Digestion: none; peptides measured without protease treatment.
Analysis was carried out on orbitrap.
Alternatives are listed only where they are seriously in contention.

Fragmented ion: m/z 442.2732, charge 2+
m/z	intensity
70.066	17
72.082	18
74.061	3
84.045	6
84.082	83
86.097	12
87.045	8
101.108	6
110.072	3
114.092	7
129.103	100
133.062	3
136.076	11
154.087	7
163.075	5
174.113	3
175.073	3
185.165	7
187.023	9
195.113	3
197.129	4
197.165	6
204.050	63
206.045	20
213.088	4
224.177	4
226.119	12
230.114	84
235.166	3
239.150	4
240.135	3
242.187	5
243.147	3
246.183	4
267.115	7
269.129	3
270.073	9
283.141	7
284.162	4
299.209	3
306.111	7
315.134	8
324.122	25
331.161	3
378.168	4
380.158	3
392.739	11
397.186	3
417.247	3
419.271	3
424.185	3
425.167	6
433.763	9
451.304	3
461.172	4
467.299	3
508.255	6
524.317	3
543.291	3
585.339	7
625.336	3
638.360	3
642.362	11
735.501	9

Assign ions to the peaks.
mz,ion
70.066,imm(P)
72.082,imm(V)
84.082,imm(K-NH3)
86.097,imm(L/I)
101.108,a1+
224.177,b2-H2O+
242.187,b2+
246.183,y2+
299.209,b3+
417.247,y4+
433.763,precursor-NH3++
467.299,b5+
524.317,b6+
585.339,y6+
625.336,y7-NH3+
638.360,b7+
642.362,y7+

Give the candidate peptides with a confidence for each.
1. KLGPAGNKV (0.99)